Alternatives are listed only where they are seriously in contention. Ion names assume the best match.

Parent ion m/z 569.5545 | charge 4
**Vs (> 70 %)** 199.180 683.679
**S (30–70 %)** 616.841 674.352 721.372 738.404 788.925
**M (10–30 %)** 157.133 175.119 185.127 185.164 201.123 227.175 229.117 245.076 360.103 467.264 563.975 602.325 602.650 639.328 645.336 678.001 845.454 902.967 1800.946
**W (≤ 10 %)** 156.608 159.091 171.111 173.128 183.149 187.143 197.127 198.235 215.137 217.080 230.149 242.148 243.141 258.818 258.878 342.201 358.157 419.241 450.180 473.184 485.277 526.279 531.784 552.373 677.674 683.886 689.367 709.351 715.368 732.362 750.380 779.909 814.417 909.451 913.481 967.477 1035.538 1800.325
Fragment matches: 175.12 [y1] | 419.24 [y3] | 467.26 [y8(2+)] | 531.78 [y9(2+)] | 616.84 [y11(2+)] | 674.35 [y12(2+)] | 738.40 [y13(2+)] | 788.93 [y14(2+)] | 526.28 [y14(3+)] | 845.45 [y15(2+)] | 563.98 [y15(3+)] | 902.97 [y16(2+)] | 602.33 [y16(3+)] | 645.34 [y17(3+)] | 683.68 [y18(3+)] | 721.37 [y19(3+)] | 227.18 [b2] | 342.20 [b3] | 779.91 [y14-H2O(2+)] | 199.18 [a2] | 157.13 [AL-CO internal] | 171.11 [GI internal] | 173.13 [LS-CO internal] | 185.13 [AL internal] | 187.14 [LT-CO internal] | 197.13 [LT-H2O internal] | 201.12 [LS internal] | 215.14 [LT internal] | 217.08 [DE-CO internal] | 229.12 [LD internal] | 230.15 [TK internal] | 245.08 [DE internal] | 358.16 [LDE internal] | 360.10 [DED internal] | 473.18 [LDED internal]
Best hit: LLDEDLTKDGIEALSSRPFR (confident, 99%)
Monoisotopic mass: 2274.1856 Da
Error: +1.5 ppm
Intensity explained: 77%
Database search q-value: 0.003
Protein: Ubiquitin carboxyl-terminal hydrolase 24 (USP24, Q9UPU5)
Position in protein: 1255-1274
Organism: Homo sapiens
Measured neutral mass: 2274.189 Da
Order taken from the database: G10-I11, A13-R17, P18-F19

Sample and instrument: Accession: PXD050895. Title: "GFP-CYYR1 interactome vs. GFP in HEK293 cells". This sample is of Homo sapiens origin. Digested with trypsin. Spectra were acquired by HCD fragmentation; the instrument was Q Exactive HF-X.